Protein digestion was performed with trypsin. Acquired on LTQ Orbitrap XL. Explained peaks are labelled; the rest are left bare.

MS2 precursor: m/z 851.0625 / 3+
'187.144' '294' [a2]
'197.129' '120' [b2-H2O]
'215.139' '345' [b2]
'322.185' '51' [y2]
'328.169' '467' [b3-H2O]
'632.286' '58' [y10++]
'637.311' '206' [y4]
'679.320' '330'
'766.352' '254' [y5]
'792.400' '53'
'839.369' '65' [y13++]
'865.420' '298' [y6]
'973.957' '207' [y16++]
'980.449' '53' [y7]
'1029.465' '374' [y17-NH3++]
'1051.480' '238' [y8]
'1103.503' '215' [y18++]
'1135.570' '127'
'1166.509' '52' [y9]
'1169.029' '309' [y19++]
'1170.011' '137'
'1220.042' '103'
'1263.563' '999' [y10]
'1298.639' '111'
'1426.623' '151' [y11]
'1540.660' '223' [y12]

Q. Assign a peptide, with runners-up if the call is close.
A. LTMMQGVLHNYPDADVEWEFR, probability 0.99
Likely co-fragmented peptide: SVAFYTELLGC[Carbamidomethyl]TVSR [z=2] - y6 679.320, y7 792.400, y10 1135.570, y11 1298.639